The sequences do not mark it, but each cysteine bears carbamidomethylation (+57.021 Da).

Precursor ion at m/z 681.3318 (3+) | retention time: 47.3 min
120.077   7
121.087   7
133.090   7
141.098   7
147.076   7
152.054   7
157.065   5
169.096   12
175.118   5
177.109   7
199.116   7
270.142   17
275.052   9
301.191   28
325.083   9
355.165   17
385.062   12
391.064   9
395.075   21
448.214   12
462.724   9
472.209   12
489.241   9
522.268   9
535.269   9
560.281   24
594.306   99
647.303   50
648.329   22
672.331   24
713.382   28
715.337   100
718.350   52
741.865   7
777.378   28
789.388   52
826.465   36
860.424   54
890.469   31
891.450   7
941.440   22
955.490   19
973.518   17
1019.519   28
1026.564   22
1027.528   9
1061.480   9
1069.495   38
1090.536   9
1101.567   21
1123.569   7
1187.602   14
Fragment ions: 715.337 [b6+] | 860.424 [y9+] | 718.350 [y7+] | 789.388 [y8+] | 1069.495 [b9+] | 777.378 [b15++] | 560.281 [y5+] | 941.440 [b8+] | 1101.567 [y11+] | 955.490 [y10-H2O+] | 355.165 [int PEQ] | 973.518 [y10+] | 489.241 [y4+] | 741.865 [b14++] | 175.118 [y1+]
Call: DRVETNPEQLAAASAQADR, 0.99
Elemental formula: C82H136N28O33
Calculated mass: 2040.9825 Da
Matched intensity: 43%
Bond coverage: 9 of 18
Measured neutral mass: 2040.974 Da

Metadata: The analysed material came from Arabidopsis thaliana. Proteins were cut into peptides with trypsin. Acquisition instrument: TripleTOF 5600.